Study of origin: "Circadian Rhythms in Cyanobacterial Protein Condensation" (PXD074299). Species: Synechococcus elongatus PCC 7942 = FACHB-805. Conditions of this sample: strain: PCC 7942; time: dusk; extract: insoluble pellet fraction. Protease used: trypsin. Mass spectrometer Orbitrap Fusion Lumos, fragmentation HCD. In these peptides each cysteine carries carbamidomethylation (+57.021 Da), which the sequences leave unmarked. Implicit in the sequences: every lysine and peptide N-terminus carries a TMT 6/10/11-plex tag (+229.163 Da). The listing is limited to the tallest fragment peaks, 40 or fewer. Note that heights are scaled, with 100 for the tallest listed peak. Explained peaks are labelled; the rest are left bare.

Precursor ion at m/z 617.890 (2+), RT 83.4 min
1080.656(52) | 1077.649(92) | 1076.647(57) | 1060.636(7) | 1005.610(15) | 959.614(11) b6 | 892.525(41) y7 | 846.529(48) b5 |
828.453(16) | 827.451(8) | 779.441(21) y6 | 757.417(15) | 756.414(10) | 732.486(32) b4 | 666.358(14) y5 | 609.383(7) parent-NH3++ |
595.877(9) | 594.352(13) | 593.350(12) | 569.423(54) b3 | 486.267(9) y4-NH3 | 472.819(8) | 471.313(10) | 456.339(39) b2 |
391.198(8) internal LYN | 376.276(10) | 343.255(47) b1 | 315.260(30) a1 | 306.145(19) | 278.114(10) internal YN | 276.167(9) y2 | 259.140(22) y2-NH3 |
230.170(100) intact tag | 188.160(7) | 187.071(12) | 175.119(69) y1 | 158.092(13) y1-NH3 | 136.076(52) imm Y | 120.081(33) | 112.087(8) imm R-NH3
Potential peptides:
1) LLLYNLTR - 0.99
Mods: only the fixed ones; Elemental formula: C55[13C]4H100N13[15N]O14; Matched intensity: 61%; Cleavages seen: 7 of 7; Measured neutral mass: 1233.765 Da